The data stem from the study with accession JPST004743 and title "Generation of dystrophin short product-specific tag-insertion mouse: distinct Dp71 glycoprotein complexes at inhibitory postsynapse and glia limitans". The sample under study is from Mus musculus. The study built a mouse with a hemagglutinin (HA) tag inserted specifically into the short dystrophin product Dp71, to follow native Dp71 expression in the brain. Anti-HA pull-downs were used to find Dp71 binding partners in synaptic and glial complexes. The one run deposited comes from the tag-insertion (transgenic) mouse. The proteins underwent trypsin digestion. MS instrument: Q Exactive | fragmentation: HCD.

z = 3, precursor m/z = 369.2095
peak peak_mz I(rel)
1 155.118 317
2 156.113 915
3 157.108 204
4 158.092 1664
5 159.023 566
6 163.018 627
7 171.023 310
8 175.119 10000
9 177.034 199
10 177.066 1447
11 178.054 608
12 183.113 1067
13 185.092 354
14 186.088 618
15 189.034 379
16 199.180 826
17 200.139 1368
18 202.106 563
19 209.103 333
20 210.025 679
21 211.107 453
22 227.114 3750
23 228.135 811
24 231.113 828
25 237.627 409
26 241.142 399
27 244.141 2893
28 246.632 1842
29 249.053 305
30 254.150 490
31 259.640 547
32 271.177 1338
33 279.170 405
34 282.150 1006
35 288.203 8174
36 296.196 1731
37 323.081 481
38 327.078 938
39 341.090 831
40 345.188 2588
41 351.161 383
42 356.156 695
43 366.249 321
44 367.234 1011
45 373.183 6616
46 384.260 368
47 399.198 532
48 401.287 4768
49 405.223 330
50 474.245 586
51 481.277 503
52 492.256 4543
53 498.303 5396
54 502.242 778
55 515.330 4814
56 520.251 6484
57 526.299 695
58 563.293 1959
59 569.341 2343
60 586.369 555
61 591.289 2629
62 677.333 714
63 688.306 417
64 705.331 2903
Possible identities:
1) SREFANLIR (prob. 0.99)
Error: +2.4 ppm; Intensity explained: 77%; Cleavages seen: 7 of 8; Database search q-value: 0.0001; From protein: Transmembrane and coiled-coil domain protein 3 (Tmcc3, Q8R310); Species: Mus musculus
Fragment matches:
175.119,y1
288.203,y2
401.287,y3
515.330,y4
586.369,y5
244.141,b2
373.183,b3
520.251,b4
591.289,b5
705.331,b6
157.108,y1-18
158.092,y1-17
271.177,y2-17
384.260,y3-17
498.303,y4-17
569.341,y5-17
227.114,b2-17
356.156,b3-17
502.242,b4-18
688.306,b6-17
345.188,a3
492.256,a4
563.293,a5
677.333,a6
186.088,int. AN
200.139,int. NL-28
228.135,int. NL